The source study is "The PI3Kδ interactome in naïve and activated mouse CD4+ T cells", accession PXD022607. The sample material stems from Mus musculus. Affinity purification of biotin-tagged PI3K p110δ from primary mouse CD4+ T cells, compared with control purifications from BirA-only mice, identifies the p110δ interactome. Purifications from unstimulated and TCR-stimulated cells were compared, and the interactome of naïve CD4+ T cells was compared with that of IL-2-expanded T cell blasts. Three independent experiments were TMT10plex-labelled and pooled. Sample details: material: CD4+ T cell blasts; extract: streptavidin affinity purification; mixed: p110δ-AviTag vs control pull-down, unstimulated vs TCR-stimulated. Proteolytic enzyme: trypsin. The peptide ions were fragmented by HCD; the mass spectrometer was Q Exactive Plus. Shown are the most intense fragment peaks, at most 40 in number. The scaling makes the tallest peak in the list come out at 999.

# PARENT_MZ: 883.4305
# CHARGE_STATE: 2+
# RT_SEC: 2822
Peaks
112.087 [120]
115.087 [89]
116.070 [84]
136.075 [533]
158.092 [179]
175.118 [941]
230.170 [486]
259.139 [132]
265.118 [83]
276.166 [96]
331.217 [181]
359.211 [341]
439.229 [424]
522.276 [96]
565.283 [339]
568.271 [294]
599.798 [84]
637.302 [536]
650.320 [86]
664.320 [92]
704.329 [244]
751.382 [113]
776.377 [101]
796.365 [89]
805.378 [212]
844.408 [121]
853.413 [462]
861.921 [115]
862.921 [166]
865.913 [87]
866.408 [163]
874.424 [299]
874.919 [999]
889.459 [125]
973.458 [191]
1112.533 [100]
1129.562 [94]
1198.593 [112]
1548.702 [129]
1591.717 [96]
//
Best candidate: (tmt)-EYDRLYEEYTR, probability 99%
Chemical formula: C76[13C]4H117N18[15N]O26
Precursor error: -3.2 ppm
Explained intensity: 78%
Cleavages seen: 8 of 10
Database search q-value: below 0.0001
Observed mass: 1764.846 Da
Peak identities:
ion	m/z
p-NH3++	874.919
y1	175.118
b3	637.302
imm(Y)	136.075
intact tag	230.170
y3	439.229
b1	359.211
y8++	565.283
p-H2O++	874.424
y4	568.271
y10++	704.329
y7	973.458
a1	331.217
y1-NH3	158.092
y2-NH3	259.139
b5-NH3	889.459
imm(R-NH3)	112.087
b7	1198.593
b4-NH3	776.377
y8-NH3	1112.533
y2	276.166
b2	522.276
y8	1129.562
b8++	664.320
b7++	599.798
internal YT	265.118